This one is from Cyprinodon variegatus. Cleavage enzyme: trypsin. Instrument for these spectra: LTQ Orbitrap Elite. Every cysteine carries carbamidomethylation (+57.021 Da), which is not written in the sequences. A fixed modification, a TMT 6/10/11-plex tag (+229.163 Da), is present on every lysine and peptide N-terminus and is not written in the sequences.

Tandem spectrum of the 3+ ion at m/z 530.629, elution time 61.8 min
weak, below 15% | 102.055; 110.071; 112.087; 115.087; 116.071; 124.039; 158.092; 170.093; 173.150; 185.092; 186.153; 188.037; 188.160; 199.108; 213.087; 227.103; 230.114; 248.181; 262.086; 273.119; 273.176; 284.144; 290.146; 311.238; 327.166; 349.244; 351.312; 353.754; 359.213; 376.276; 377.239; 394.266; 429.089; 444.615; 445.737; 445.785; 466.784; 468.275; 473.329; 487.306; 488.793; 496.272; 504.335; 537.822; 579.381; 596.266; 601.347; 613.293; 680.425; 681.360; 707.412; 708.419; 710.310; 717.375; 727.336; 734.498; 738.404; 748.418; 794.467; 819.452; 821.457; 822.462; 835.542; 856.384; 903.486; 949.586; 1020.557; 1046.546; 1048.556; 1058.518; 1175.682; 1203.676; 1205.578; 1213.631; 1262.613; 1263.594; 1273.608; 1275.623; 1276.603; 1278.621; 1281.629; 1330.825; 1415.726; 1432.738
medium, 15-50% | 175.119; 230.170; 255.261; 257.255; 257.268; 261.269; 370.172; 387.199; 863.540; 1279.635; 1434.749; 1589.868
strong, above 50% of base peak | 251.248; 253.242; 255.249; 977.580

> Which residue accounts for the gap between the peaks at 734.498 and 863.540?
Observed difference: 129.042. Matching residue: glutamate (E). Residue mass: 129.043.

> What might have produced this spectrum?
FKENPEPDR
Confidence in the match: almost certain, 99%
Runners-up: nothing close

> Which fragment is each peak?
102.055 is E immonium, 112.087 is R-NH3 immonium, 158.092 is y1-NH3, 175.119 is y1, 230.170 is tag ion, 273.119 is y2-NH3, 290.146 is y2, 349.244 is a1, 370.172 is y3-NH3, 377.239 is b1, 387.199 is y3, 537.822 is b5²⁺, 596.266 is y5-NH3, 601.347 is KEN internal, 613.293 is y5, 710.310 is y6-NH3, 727.336 is y6, 734.498 is b2, 835.542 is a3, 856.384 is y7, 863.540 is b3, 949.586 is a4, 977.580 is b4, 1175.682 is a6, 1203.676 is b6, 1213.631 is y8, 1589.868 is p